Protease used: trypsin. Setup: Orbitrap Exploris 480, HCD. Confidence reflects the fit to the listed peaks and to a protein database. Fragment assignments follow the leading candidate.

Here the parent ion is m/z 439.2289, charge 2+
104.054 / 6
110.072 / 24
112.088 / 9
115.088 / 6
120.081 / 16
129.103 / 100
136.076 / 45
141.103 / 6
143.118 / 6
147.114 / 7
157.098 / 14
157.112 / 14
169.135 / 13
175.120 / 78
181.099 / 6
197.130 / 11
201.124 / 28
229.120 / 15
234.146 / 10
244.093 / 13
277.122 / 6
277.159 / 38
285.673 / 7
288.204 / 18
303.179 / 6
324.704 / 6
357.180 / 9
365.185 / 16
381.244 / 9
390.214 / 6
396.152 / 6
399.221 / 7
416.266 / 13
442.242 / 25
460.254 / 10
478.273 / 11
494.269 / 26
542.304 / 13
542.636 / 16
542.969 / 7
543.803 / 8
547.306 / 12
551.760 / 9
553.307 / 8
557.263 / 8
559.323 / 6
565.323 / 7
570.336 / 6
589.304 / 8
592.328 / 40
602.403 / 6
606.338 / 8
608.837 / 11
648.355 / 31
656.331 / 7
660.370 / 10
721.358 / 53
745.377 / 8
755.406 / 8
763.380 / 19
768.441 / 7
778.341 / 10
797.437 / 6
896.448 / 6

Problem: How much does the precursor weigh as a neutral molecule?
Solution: Take the m/z, subtract 1.00728, multiply what remains by 2, and you get 876.443 Da.

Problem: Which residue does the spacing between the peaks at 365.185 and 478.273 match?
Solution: They sit 113.088 apart, and that matches leucine or isoleucine (L/I) (residue mass 113.084).

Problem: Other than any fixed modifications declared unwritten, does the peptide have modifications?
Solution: No, none to report.

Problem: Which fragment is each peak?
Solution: 129.10 a(2) | 721.36 y(6) | 365.19 y(3) | 157.10 b(2) | 478.27 y(4) | 234.15 y(2) | 357.18 internal-DQL | 606.34 y(5) | 589.30 y(5)-NH3 | 147.11 y(1) | 104.05 imm M

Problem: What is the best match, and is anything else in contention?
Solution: GVDQLMSK (firm)
Probably co-isolated: KYLLHTVVADR, 3+, precursor 438.92. Ions: 175.12 y(1) | 460.25 y(4) | 559.32 y(5) | 660.37 y(6) | 797.44 y(7)